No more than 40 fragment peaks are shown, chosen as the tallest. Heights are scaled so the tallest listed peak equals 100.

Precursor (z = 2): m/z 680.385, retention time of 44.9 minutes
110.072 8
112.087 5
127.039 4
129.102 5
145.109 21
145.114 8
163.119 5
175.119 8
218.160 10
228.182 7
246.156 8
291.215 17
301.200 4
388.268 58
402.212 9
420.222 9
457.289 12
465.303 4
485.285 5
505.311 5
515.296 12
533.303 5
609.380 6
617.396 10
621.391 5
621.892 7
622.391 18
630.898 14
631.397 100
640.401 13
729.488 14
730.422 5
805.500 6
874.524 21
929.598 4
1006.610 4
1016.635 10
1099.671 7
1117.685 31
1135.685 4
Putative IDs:
1. [+144.1021]-TSSIK[+144.1021]S[+79.9663]PK[+144.1021] - 99%
Explained intensity: 64%
Bonds covered: 6 of 7
Protein: LIM domain and actin-binding protein 1 (Lima1, Q9ERG0)
Protein's organism: Mus musculus
Observed mass: 1358.755 Da
Order taken from the database: none
Fragment assignments: 291.22 y1, 388.27 y2, 246.16 b1, 420.22 b3, 533.30 b4, 805.50 b5, 457.29 y3-H3PO4, 729.49 y4-H3PO4, 929.60 y6-H3PO4, 465.30 y6-H3PO4++, 1016.64 y7-H3PO4, 402.21 b3-H2O, 515.30 b4-H2O, 874.52 b6-H3PO4, 218.16 a1, 505.31 a4, 631.40 prec-H3PO4++, 145.11 whole tag

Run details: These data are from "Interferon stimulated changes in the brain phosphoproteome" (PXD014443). The origin of the sample is Mus musculus. Recorded for this sample: material: primary astrocytes; extract: singly phosphorylated peptides; fraction: 2. Digested with trypsin. MS used: Q Exactive.